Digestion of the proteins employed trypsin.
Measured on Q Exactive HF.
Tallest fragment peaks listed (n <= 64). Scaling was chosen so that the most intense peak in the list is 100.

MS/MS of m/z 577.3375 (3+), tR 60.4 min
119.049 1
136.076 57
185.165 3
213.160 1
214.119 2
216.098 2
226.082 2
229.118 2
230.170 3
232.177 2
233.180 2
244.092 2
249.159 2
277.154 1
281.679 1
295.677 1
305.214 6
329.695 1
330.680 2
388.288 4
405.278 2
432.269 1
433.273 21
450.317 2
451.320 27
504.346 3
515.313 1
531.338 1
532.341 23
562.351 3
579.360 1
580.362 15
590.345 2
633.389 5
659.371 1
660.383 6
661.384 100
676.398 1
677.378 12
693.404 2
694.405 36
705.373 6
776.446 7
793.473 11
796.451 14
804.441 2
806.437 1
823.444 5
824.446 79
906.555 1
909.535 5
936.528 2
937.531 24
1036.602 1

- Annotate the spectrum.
  m/z 136.076: Y immonium
m/z 185.165: internal-LV-CO
m/z 213.160: internal-LV
m/z 214.119: internal-VN
m/z 216.098: internal-NE-CO
m/z 226.082: internal-NE-H2O
m/z 229.118: internal-VE
m/z 244.092: internal-NE
m/z 249.159: internal-YL-CO
m/z 277.154: internal-YL
m/z 281.679: y2-H2O^2
m/z 305.214: cleaved tag
m/z 405.278: a1
m/z 433.273: b1
m/z 451.320: y1
m/z 504.346: a2
m/z 515.313: b2-NH3
m/z 532.341: b2
m/z 562.351: y2-H2O
m/z 580.362: y2
m/z 633.389: a3
m/z 661.384: b3
m/z 676.398: y3-H2O
m/z 677.378: y3-NH3
m/z 694.405: y3
m/z 776.446: y4-NH3
m/z 793.473: y4
m/z 796.451: a4
m/z 806.437: b4-H2O
m/z 824.446: b4
m/z 906.555: y5
m/z 909.535: a5
m/z 937.531: b5
m/z 1036.602: b6

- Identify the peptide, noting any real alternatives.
  (tmtpro)-QVEYLVNEK(tmtpro) (confidence 0.99)